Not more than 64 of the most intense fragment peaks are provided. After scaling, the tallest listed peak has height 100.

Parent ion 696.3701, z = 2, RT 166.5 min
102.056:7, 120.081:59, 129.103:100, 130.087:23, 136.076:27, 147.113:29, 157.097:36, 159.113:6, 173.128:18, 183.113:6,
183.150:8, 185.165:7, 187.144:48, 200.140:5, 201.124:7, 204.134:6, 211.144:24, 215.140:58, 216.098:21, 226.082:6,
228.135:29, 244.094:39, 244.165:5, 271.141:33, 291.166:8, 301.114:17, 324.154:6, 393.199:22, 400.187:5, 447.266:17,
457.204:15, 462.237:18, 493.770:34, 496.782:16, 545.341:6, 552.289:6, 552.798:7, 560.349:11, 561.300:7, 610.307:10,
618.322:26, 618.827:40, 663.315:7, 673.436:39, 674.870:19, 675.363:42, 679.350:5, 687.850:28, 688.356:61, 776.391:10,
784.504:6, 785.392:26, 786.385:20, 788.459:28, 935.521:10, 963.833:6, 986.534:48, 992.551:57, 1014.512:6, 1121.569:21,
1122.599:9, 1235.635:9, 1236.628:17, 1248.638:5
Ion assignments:
y1 +K: 147.113
y2 +G: 204.134
y3 +S: 291.166
y4 +R: 447.266
y5 +L: 560.349
y6 +L: 673.436
y7 +D: 788.459
y8 +F: 935.521
y9 +G: 992.551
y9(2+): 496.782
y10(2+) +E: 561.300
y11 +N: 1235.635
y11(2+): 618.322
b1 +[Carbamyl]-I: 157.097
b2 +N: 271.141
b3 +E: 400.187
b4 +G: 457.204
y1-NH3: 130.087
y10-H2O(2+): 552.289
a1: 129.103
precursor-NH3(2+): 687.850
internal-NE-CO: 216.098
internal-NE-H2O: 226.082
internal-NE: 244.094
internal-NEG: 301.114
E immonium: 102.056
F immonium: 120.081
Suggested sequence: [Carbamyl]-INEGFDLLRSGK (confident, 99%)
Formula: C60H98N18O20
Theoretical neutral mass: 1390.7205 Da
Mass error: +3.7 ppm
Intensity explained: 49%
Bonds covered: 11 of 11
Protein: Alcohol dehydrogenase 1C (ADH1C, P00326)
Residues: 356-367
Taxon: Homo sapiens
Order not shown by the fragments: none

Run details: Species of origin: Homo sapiens. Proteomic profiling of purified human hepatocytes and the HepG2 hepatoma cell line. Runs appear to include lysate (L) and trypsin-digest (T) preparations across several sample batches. Sample details: method: Q Exactive, LC-MS/MS. For digestion, trypsin was used. Peptides were fragmented with HCD.